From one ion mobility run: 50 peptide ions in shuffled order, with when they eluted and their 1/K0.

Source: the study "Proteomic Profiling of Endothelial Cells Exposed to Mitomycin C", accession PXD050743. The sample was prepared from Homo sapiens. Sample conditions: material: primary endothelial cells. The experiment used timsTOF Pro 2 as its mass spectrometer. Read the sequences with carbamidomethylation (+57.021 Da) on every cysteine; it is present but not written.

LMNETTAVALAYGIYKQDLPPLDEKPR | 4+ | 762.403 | 55.7 min | 0.986
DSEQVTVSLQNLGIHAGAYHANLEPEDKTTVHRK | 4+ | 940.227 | 35.5 min | 1.063
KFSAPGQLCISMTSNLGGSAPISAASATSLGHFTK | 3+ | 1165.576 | 50.5 min | 1.332
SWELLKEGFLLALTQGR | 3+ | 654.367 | 61.7 min | 0.894
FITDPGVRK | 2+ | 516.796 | 13.1 min | 0.846
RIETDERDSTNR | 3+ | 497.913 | 5.8 min | 0.796
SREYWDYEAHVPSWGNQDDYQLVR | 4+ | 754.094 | 43.2 min | 0.963
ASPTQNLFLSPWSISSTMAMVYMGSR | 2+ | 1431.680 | 63.6 min | 1.367
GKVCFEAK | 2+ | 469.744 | 8.8 min | 0.822
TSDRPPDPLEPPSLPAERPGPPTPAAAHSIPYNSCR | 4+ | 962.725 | 36.0 min | 1.038
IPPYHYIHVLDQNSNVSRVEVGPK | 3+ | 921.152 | 32.8 min | 1.073
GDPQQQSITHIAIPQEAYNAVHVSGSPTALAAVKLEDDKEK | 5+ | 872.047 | 46.7 min | 1.097
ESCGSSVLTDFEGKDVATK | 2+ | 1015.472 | 29.4 min | 1.159
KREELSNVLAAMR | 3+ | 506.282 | 27.7 min | 0.818
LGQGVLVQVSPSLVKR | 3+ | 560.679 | 36.8 min | 0.833
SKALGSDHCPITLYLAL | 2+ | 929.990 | 53.2 min | 1.112
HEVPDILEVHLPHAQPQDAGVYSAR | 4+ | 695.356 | 39.7 min | 0.903
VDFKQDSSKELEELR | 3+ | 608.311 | 24.1 min | 0.867
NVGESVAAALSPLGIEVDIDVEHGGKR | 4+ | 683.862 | 55.5 min | 0.928
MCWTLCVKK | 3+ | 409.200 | 26.8 min | 0.673
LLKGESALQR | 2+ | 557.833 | 11.6 min | 0.913
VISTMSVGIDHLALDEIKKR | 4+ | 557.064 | 39.3 min | 0.833
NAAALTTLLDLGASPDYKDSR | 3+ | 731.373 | 52.6 min | 0.982
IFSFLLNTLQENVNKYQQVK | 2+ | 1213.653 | 58.8 min | 1.300
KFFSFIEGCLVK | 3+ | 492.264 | 48.7 min | 0.759
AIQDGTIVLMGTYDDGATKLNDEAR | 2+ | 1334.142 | 42.6 min | 1.394
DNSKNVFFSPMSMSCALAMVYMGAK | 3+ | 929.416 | 62.2 min | 1.083
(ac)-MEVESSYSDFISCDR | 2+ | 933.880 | 49.0 min | 1.127
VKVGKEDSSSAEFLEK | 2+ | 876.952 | 15.8 min | 1.052
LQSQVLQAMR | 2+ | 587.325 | 24.2 min | 0.880
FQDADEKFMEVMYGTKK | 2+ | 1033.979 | 34.4 min | 1.246
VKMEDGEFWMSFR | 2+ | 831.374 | 46.2 min | 1.040
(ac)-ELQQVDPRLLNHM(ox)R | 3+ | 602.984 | 26.6 min | 0.803
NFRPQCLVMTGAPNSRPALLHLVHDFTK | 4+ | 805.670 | 49.1 min | 1.010
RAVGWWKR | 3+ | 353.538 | 13.3 min | 0.693
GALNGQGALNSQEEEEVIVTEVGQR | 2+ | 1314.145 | 42.6 min | 1.255
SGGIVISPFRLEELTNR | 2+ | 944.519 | 51.1 min | 1.132
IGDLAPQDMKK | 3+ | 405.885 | 14.7 min | 0.720
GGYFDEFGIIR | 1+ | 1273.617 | 49.8 min | 1.546
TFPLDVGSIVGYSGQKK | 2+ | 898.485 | 47.8 min | 1.196
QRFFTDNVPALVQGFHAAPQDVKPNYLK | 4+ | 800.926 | 48.6 min | 1.026
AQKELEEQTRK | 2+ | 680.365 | 5.8 min | 0.926
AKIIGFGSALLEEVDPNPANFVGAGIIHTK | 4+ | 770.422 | 60.0 min | 1.004
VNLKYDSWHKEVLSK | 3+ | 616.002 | 20.9 min | 0.872
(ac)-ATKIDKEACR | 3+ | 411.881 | 8.5 min | 0.719
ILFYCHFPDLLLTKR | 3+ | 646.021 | 53.4 min | 0.869
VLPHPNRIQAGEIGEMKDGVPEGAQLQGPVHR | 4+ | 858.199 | 29.8 min | 1.062
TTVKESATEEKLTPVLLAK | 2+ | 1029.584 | 28.0 min | 1.186
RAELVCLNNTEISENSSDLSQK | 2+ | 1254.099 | 29.2 min | 1.251
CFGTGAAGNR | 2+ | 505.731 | 8.6 min | 0.819